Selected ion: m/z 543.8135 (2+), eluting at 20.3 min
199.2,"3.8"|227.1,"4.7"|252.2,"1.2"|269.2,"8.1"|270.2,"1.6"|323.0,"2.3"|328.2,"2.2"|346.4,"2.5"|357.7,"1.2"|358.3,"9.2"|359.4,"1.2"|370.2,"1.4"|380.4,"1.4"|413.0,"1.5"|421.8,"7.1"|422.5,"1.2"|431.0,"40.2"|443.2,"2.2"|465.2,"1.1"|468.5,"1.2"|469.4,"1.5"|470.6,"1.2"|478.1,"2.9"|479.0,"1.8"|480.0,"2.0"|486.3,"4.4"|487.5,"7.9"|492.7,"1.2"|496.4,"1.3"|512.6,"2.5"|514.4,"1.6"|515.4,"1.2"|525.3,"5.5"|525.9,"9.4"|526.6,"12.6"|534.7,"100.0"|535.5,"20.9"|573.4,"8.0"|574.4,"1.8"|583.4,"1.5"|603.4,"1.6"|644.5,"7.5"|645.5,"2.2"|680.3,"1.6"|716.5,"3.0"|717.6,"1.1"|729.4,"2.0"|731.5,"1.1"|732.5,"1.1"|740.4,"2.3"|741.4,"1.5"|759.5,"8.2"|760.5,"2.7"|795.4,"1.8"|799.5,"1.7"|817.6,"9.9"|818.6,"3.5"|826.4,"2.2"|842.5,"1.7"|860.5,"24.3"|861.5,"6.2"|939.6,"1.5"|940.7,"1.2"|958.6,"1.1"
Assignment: LLTDASKPGGK
Match probability: 99%
Mods: none
Monoisotopic mass: 1085.6081 Da
Precursor error: +4.0 ppm
Matched intensity: 61%
Bonds covered: 6 of 10
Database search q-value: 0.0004
Neutral mass: 1085.612 Da
Interpreted peaks:
- 199.2: a2
- 227.1: b2
- 323.0: y7++
- 328.2: b3
- 358.3: y4
- 359.4: y4 iso1
- 431.0: y9++
- 443.2: b4
- 487.5: y10++
- 534.7: prec-H2O++
- 644.5: y7
- 645.5: y7 iso1
- 729.4: b7
- 759.5: y8
- 760.5: y8 iso1
- 826.4: b8
- 860.5: y9
- 861.5: y9 iso1

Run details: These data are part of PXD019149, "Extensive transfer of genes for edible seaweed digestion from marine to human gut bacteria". Origin (species): Bacteroides thetaiotaomicron. Enzymatic digestion was performed using trypsin. MS instrument: LTQ Orbitrap Classic | fragmentation: CID. Fragment tolerance: 0.5 m/z.